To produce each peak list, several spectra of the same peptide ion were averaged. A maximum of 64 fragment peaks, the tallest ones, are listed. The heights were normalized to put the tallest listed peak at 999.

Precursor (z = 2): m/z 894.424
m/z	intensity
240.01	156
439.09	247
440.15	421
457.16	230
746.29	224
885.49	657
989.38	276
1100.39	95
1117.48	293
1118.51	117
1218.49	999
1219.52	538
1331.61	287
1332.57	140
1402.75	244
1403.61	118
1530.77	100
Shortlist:
#1 QEQAITQQDEEELAR: 99%
Calculated monoisotopic mass: 1786.8333 Da
Matched intensity: 100%
Bond coverage: 7 of 14
Order taken from the database: Q1-E2, Q8-D9, E10-R15
Peaks accounted for: 1218.49 -> y10+ | 885.49 -> p-H2O++ | 1219.52 -> y10+ 13C | 440.15 -> b4-NH3+ | 1117.48 -> y9+ | 1331.61 -> y11+ | 989.38 -> y8+ | 439.09 -> b4-H2O+ | 1402.75 -> y12+ | 457.16 -> b4+ | 746.29 -> y6+ | 240.01 -> b2-H2O+ | 1332.57 -> y11+ 13C | 1403.61 -> y12+ 13C | 1118.51 -> y9+ 13C | 1530.77 -> y13+ | 1100.39 -> y9-NH3+

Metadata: The sample under study is from Zea mays. For these spectra the fragmentation method was HCD. Fragments were measured at unit resolution, so match them within 0.5 m/z.